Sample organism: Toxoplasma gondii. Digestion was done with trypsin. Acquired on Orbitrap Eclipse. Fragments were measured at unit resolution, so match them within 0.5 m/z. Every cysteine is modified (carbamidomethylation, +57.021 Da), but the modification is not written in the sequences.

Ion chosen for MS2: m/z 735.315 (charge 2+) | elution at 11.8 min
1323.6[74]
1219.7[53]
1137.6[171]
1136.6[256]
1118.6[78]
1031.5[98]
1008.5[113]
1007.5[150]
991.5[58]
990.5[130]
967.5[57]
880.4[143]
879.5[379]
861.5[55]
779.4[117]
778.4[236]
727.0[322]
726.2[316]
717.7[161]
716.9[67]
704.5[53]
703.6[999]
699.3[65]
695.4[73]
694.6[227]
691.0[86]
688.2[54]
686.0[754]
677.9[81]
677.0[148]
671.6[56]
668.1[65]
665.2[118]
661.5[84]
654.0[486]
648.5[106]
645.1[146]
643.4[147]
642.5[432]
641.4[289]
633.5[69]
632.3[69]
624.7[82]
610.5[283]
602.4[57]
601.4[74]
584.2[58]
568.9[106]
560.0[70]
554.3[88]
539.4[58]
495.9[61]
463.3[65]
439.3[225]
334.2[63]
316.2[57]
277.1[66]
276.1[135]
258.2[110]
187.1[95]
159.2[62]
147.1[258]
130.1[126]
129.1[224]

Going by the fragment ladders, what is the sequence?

The precursor ion at m/z 735.315 carries charge 2+, so its neutral mass is 1468.615 Da.

y ladder from the C-terminus, baseline water + proton = 19.018:
y1 147.1: +128.1 = K/Q
y2 276.1: +129.0 = E
y3 439.3: +163.2 = Y
y4 554.3: +115.0 = D
y5 641.4: +87.1 = S
y6 778.4: +137.0 = H
y7 879.5: +101.1 = T
y8 1007.5: +128.0 = K/Q
y9 1136.6: +129.1 = E
Step from the final y ion to the whole peptide (MH+): 333.0 = a gap, perhaps F + W, or M(+15.99) + W

The b series is read from the N-terminus and starts from a proton (1.007):
b? 187.1: +186.1 = a gap, perhaps W, or A + D, or E + G, or S + V
b? 334.2: +147.1 = a gap consistent with F, or M(+15.99)
b? 463.3: +129.1 = E
b? 1031.5: +568.2 = an unassigned stretch
b? 1323.6: +292.1 = a gap, perhaps E + Y
Step from the final b ion to the whole peptide (MH+ - H2O): 128.0 = K/Q

So far the sequence reads [186.1 Da][147.1 Da]E(K/Q)THSDYE(K/Q), with masses in place of the unread parts.

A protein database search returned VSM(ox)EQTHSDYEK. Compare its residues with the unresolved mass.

VS accounts for the 186.1 gap (calc. 186.100).
M(ox) accounts for the 147.1 gap (calc. 147.035).
Total: 1468.614 Da calculated, 1468.615 Da from the precursor.

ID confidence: 99%
Fragment ions: 686.0 (y11(2+)), 642.5 (y10(2+)), 879.5 (y7), 726.2 (prec-H2O(2+)), 641.4 (y5), 147.1 (y1), 1136.6 (y9), 778.4 (y6), 439.3 (y3), 129.1 (y1-H2O), 1137.6 (y9 13C), 1007.5 (y8), 677.0 (y11-H2O(2+)), 880.4 (y7 13C), 276.1 (y2), 990.5 (y8-NH3), 779.4 (y6 13C), 1008.5 (y8 13C), 258.2 (y2-H2O), 568.9 (y9(2+)), 1031.5 (b9), 187.1 (b2), 554.3 (y4), 1118.6 (y9-H2O), 1323.6 (b11), 463.3 (b4), 334.2 (b3), 159.2 (a2), 991.5 (y8-NH3 13C), 316.2 (b3-H2O), 861.5 (y7-H2O)